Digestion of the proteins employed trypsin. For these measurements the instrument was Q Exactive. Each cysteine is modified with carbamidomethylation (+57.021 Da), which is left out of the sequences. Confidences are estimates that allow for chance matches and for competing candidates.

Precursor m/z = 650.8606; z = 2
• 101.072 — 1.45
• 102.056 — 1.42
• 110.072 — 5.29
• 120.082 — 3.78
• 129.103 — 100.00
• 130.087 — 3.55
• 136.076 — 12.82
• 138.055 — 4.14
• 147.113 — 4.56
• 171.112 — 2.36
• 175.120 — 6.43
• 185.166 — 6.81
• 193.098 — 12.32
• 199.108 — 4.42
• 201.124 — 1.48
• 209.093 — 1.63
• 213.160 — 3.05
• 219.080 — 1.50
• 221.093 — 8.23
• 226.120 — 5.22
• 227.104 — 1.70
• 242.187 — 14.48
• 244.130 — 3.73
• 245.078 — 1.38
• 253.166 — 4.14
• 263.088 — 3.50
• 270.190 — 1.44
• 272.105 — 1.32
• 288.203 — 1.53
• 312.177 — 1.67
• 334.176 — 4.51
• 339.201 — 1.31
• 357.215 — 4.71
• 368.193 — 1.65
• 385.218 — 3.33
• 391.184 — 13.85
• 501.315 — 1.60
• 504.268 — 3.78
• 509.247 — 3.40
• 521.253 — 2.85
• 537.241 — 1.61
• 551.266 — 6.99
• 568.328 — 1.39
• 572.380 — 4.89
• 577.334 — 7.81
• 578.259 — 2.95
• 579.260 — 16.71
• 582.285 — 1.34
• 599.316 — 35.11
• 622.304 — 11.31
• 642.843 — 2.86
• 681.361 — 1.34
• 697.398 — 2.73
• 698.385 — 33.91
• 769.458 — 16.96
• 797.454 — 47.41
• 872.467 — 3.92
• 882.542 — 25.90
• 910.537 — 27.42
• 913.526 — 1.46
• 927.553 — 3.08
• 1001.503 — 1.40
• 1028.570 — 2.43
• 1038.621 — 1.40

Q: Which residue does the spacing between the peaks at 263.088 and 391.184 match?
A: Observed 128.096, residue mass 128.095, matched to lysine (K).

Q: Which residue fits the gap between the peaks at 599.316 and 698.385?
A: Difference 99.069, in line with valine (V) (residue mass 99.068).

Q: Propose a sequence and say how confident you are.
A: IRDVDVVLKDE
Probability correct: 99%
Could also be: n/a

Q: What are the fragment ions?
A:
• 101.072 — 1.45 n/a
• 102.056 — 1.42 immonium E
• 110.072 — 5.29 n/a
• 120.082 — 3.78 n/a
• 129.103 — 100.00 n/a
• 130.087 — 3.55 n/a
• 136.076 — 12.82 n/a
• 138.055 — 4.14 n/a
• 147.113 — 4.56 n/a
• 171.112 — 2.36 n/a
• 175.120 — 6.43 n/a
• 185.166 — 6.81 n/a
• 193.098 — 12.32 n/a
• 199.108 — 4.42 n/a
• 201.124 — 1.48 n/a
• 209.093 — 1.63 n/a
• 213.160 — 3.05 n/a
• 219.080 — 1.50 n/a
• 221.093 — 8.23 n/a
• 226.120 — 5.22 n/a
• 227.104 — 1.70 n/a
• 242.187 — 14.48 n/a
• 244.130 — 3.73 n/a
• 245.078 — 1.38 y2-H2O
• 253.166 — 4.14 b2-NH3
• 263.088 — 3.50 y2
• 270.190 — 1.44 b2
• 272.105 — 1.32 n/a
• 288.203 — 1.53 n/a
• 312.177 — 1.67 n/a
• 334.176 — 4.51 n/a
• 339.201 — 1.31 n/a
• 357.215 — 4.71 LKD internal
• 368.193 — 1.65 b3-NH3
• 385.218 — 3.33 b3
• 391.184 — 13.85 y3
• 501.315 — 1.60 n/a
• 504.268 — 3.78 y4
• 509.247 — 3.40 n/a
• 521.253 — 2.85 n/a
• 537.241 — 1.61 n/a
• 551.266 — 6.99 n/a
• 568.328 — 1.39 b10-H2O²⁺
• 572.380 — 4.89 n/a
• 577.334 — 7.81 b10²⁺
• 578.259 — 2.95 n/a
• 579.260 — 16.71 n/a
• 582.285 — 1.34 b5-NH3
• 599.316 — 35.11 b5
• 622.304 — 11.31 n/a
• 642.843 — 2.86 n/a
• 681.361 — 1.34 b6-NH3
• 697.398 — 2.73 n/a
• 698.385 — 33.91 b6
• 769.458 — 16.96 a7
• 797.454 — 47.41 b7
• 872.467 — 3.92 n/a
• 882.542 — 25.90 a8
• 910.537 — 27.42 b8
• 913.526 — 1.46 n/a
• 927.553 — 3.08 n/a
• 1001.503 — 1.40 n/a
• 1028.570 — 2.43 n/a
• 1038.621 — 1.40 n/a

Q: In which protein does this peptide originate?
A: HMA domain-containing protein (NCU03368, Q1K4Z9), residues 87 to 97.